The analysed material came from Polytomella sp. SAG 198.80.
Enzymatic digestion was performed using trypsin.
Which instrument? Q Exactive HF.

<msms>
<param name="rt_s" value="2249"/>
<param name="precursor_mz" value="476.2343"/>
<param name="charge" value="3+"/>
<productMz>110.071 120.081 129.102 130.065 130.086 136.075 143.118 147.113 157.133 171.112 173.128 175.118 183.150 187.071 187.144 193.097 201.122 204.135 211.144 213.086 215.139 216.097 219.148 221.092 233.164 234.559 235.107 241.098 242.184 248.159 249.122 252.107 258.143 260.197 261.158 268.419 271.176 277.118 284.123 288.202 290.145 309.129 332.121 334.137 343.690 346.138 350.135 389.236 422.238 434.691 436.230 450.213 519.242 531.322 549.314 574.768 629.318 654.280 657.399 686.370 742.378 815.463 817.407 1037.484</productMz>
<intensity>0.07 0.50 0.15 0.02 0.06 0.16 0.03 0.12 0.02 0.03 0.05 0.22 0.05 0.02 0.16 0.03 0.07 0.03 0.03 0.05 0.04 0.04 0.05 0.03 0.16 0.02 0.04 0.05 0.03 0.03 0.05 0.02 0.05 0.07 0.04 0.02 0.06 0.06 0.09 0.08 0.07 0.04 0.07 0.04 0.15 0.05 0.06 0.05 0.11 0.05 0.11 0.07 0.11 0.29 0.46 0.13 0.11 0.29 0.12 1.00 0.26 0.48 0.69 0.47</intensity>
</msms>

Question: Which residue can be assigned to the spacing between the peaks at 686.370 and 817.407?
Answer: The gap equals 131.037 and corresponds to methionine (M), which has a residue mass of 131.040.

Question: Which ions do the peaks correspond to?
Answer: 175.118 -> y(1) +R | 288.202 -> y(2) +I | 549.314 -> y(4) +NF | 686.370 -> y(5) +H | 343.690 -> y(5)^2 | 817.407 -> y(6) +M | 1037.484 -> y(8) +GY | 261.158 -> b(2) +LF | 271.176 -> y(2)-NH3 | 574.768 -> y(9)-H2O^2 | 233.164 -> a(2) | 187.071 -> int(EG) | 193.097 -> int(GY-CO) | 221.092 -> int(GY) | 249.122 -> int(FE-CO) | 252.107 -> int(HN) | 277.118 -> int(FE) | 332.121 -> int(EGY-H2O) | 334.137 -> int(FEG) | 350.135 -> int(EGY) | 110.071 -> immonium H | 120.081 -> immonium F | 136.075 -> immonium Y

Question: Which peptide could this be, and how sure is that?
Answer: LFEGYMHNFIR (0.99)